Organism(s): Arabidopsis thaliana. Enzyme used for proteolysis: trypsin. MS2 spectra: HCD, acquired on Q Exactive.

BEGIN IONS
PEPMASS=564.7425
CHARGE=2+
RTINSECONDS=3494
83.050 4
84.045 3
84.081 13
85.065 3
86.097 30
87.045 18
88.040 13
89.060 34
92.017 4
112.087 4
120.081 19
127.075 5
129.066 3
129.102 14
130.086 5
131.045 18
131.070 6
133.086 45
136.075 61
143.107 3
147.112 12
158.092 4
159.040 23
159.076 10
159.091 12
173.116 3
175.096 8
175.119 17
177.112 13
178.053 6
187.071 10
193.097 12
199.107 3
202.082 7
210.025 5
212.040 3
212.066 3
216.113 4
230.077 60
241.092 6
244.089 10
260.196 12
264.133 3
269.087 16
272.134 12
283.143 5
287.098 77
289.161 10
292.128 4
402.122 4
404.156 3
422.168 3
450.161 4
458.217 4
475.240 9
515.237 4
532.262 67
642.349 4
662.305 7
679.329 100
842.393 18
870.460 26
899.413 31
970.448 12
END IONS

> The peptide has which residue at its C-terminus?
R = arginine.

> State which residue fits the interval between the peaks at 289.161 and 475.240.
The spacing of 186.079 matches tryptophan (W), whose residue mass is 186.079.

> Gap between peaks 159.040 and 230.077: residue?
With a residue mass of 71.037, alanine (A) matches the gap of 71.037.

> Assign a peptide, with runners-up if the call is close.
  (+43.01)-DAGYFGWNR: very likely

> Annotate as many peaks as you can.
88.040 D immonium | 112.087 R-NH3 immonium | 120.081 F immonium | 129.066 AG internal | 131.045 a1 | 136.075 Y immonium | 158.092 y1-NH3 | 159.040 b1 | 159.091 W immonium | 175.119 y1 | 202.082 a2 | 212.066 b2-H2O | 230.077 b2 | 269.087 b3-H2O | 272.134 y2-NH3 | 287.098 b3 | 289.161 y2 | 292.128 AGY internal | 422.168 a4 | 450.161 b4 | 458.217 y3-NH3 | 475.240 y3 | 515.237 y4-NH3 | 532.262 y4 | 662.305 y5-NH3 | 679.329 y5 | 842.393 y6 | 899.413 y7 | 970.448 y8

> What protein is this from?
(thale cress) hypothetical protein (AT9943_LOCUS17021, A0A7G2F1H0), residues 186 to 194 (other genes whose proteins hold it: 2).

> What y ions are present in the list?
y1, y2, y3, y4, y5, y6, y7 and y8.